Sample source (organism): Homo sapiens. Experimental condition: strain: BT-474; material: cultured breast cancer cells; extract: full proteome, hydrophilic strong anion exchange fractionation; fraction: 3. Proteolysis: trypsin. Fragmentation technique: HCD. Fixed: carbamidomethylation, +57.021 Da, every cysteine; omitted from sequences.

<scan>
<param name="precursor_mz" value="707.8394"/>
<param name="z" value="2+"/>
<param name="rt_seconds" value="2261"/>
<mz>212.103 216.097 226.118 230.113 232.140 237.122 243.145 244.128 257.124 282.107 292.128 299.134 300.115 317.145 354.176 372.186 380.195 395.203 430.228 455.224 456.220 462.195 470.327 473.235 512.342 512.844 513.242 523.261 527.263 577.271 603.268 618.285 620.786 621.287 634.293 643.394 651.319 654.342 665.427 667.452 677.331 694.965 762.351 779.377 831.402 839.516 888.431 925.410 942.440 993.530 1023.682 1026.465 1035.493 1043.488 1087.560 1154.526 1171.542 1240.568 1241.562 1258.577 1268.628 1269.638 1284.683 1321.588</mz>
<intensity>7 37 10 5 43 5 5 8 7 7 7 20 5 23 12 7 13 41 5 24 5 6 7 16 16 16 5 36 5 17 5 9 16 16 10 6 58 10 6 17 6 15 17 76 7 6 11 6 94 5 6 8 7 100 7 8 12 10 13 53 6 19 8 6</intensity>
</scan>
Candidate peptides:
1. [Carbamyl]-ISQTYQQQYGR	very strong
PTMs: carbamylation on the N-terminus
Calculated monoisotopic mass: 1413.6637 Da
Mass error: +0.4 ppm
Bond coverage: 9 of 10
Protein: Annexin A4 (ANXA4, P09525)
Position in protein: 124-134
Peak annotations:
mz,ion
212.10,internal QT-H2O
216.10,internal SQ
226.12,b2-H2O
230.11,internal QT
232.14,y2
244.13,b2
257.12,internal QQ
292.13,internal YQ
299.13,internal SQT-H2O
317.15,internal SQT
354.18,b3-H2O
372.19,b3
395.20,y3
455.22,b4-H2O
473.24,b4
513.24,y8-H2O^2
523.26,y4
577.27,y9-H2O^2
618.29,b5-H2O
620.79,y10-H2O^2
621.29,y10-H2O^2 iso1
634.29,y5-NH3
651.32,y5
762.35,y6-NH3
779.38,y6
925.41,y7-NH3
942.44,y7
1026.47,y8-NH3
1043.49,y8
1154.53,y9-NH3
1171.54,y9
1241.56,y10-NH3
1258.58,y10